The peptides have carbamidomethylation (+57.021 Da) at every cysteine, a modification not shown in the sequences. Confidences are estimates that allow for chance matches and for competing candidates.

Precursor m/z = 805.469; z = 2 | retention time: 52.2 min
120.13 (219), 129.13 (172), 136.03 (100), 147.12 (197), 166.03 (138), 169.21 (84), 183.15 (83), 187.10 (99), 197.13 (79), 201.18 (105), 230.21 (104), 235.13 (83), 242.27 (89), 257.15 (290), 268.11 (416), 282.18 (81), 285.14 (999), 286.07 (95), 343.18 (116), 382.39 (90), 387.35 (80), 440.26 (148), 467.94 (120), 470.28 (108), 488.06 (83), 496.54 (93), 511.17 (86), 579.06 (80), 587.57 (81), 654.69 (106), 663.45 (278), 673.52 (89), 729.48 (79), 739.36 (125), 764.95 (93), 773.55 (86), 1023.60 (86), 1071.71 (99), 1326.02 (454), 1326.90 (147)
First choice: FHPTQLLADLLTIK
Confidence: high
Alternative assignments: FHPTQLIADLLTIK (very low)
The I/L forms fit the peaks equally well.
Modifications: none | Molecular formula: C76H124N18O20 | Theoretical neutral mass: 1608.9239 Da | Intensity explained: 51% | Backbone bonds with an ion: 5 of 13 | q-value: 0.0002 | Protein: Ornithine carbamoyltransferase (argI, P57449) | Precursor neutral mass: 1608.923 Da | Order taken from the database: F1-H2, T4-L7, A8-D9, L10-I13
Peak identities, assuming the first:
m/z 147.12: y1
m/z 587.57: y5
m/z 773.55: y7
m/z 387.35: y7 2+
m/z 1326.02: y12
m/z 663.45: y12 2+
m/z 285.14: b2
m/z 382.39: b3
m/z 1023.60: b9
m/z 129.13: y1-H2O
m/z 242.27: y2-H2O
m/z 654.69: y12-H2O 2+
m/z 257.15: a2
m/z 1326.90: y12 13C

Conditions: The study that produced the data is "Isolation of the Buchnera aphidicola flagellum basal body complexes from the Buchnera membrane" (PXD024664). Material from Buchnera aphidicola str. APS (Acyrthosiphon pisum) was analysed. The sample: strain: APS (symbiont of Acyrthosiphon pisum); material: Buchnera cells isolated from pea aphids; host: Acyrthosiphon pisum line LSR1, 4th instar. The digest was prepared with trypsin. Acquired on Orbitrap Fusion. Fragment tolerance: 0.5 m/z.